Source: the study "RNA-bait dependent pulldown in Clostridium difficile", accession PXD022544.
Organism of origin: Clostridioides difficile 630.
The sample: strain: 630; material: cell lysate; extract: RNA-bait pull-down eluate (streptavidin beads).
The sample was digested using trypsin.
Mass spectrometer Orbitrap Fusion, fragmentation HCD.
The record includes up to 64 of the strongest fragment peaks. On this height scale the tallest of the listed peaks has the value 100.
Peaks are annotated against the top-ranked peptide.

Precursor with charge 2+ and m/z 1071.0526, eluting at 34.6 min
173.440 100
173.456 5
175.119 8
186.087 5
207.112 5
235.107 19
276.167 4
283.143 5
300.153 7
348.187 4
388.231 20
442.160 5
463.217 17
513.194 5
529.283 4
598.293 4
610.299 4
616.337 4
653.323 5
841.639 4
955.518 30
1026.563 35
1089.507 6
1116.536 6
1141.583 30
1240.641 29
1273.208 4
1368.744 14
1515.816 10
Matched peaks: 175.119 is y1+ | 388.231 is y3+ | 616.337 is y5+ | 955.518 is y8+ | 1026.563 is y9+ | 1141.583 is y10+ | 1240.641 is y11+ | 1368.744 is y12+ | 1515.816 is y13+ | 235.107 is b2+ | 348.187 is b3+ | 463.217 is b4+ | 207.112 is a2+ | 300.153 is ALD internal
Candidates:
- YALDYFKVDAPEILDNVR, 0.99
Formula: C99H149N23O30
Monoisotopic mass: 2140.0841 Da
Mass error: +3.1 ppm
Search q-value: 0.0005
Source protein: inorganic diphosphatase (ppaC, Q18D73)
Residues whose order the peaks leave open: Y1-A2, P11-I13, L14-D15, N16-V17